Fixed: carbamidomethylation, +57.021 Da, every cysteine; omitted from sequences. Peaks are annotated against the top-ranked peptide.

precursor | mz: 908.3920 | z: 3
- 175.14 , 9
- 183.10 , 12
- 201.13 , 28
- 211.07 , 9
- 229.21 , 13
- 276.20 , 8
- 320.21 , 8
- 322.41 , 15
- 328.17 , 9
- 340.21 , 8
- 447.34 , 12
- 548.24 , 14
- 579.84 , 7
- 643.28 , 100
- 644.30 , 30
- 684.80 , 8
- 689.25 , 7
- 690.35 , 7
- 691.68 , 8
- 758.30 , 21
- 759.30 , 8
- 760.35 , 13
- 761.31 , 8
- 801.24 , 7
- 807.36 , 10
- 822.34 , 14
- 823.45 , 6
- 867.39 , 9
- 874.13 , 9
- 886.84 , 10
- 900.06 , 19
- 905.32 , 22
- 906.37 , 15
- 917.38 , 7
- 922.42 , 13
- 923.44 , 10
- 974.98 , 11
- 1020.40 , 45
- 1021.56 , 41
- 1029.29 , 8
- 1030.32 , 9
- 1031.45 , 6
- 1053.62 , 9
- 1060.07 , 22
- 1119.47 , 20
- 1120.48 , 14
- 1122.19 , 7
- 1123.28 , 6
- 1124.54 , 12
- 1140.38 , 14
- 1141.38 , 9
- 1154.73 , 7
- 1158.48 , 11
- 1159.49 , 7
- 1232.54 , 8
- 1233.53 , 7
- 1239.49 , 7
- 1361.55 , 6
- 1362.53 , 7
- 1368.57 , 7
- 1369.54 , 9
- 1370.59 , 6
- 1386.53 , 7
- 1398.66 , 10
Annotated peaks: no ion series assigned
Match: no confident match
Measured neutral mass: 2722.154 Da

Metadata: Organisms in this study: Homo sapiens and Human coronavirus OC43. Sample conditions: strain: HEK293; material: cells. Enzyme used for proteolysis: trypsin. Fragmentation: HCD; instrument: Orbitrap Fusion Lumos. The fragment scans are low resolution (about ±0.5 m/z).